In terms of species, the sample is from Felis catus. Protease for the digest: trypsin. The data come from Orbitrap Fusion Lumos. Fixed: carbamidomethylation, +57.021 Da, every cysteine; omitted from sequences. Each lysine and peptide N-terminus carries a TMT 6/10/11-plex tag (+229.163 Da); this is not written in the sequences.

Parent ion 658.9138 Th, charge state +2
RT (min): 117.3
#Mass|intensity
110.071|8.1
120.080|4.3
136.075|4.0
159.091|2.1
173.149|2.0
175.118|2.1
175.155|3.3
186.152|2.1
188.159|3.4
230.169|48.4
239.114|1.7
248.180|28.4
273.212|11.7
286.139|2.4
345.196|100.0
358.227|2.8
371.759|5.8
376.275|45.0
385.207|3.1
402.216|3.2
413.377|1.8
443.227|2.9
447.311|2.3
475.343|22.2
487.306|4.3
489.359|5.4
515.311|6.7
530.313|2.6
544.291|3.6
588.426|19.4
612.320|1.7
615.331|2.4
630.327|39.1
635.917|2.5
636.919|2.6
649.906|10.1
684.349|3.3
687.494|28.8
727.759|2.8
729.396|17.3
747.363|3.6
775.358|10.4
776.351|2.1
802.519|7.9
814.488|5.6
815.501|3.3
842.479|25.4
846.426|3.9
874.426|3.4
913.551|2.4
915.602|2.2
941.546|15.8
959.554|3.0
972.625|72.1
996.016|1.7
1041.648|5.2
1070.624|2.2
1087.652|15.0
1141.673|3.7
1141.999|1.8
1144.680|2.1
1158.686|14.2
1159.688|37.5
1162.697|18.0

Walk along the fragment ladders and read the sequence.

The precursor, m/z 658.9138 with charge state 2+, has neutral mass 1315.813 Da.

Reading the y ions from the C-terminus, with water plus a proton (19.018) as the start:
y1 376.275: +357.257 = K(+229.16)
y2 475.343: +99.068 = V
y3 588.426: +113.083 = L/I
y4 687.494: +99.068 = V
y5 802.519: +115.025 = D
y6 915.602: +113.083 = L/I
y7 972.625: +57.023 = G
From the final y ion to the whole peptide (MH+): 344.20 = possibly D, after taking off the terminal +229.16

From a start of one proton (1.007), the b ions read from the N-terminal end:
b1 345.196: +344.189 = possibly D, after taking off the terminal +229.16
b2 402.216: +57.020 = G
b4 630.327: +228.111 = a gap that may be D + L/I, or E + V, or M + P (this step gives no order)
b5 729.396: +99.069 = V
b6 842.479: +113.083 = L/I
b7 941.546: +99.067 = V
Step from the final b ion to the whole peptide (MH+ - H2O): 357.26 = K(+229.16)

Result: (344.189 Da)GLDVLVK, incomplete where a mass is shown. Any L could be I.

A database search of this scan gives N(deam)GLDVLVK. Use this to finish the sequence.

(tmt)-N(deam) accounts for the 344.189 gap (calc. 344.190).
Peptide mass: 1315.812 Da (calculated).

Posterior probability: 99%
Fragment assignments: 376.275 is y1 | 475.343 is y2 | 588.426 is y3 | 687.494 is y4 | 802.519 is y5 | 915.602 is y6 | 972.625 is y7 | 345.196 is b1 | 402.216 is b2 | 630.327 is b4 | 729.396 is b5 | 842.479 is b6 | 941.546 is b7 | 612.320 is b4-H2O | 487.306 is a3 | 814.488 is a6 | 913.551 is a7 | 649.906 is precursor-H2O^2 | 286.139 is int GLD | 385.207 is int GLDV | 230.169 is cleaved tag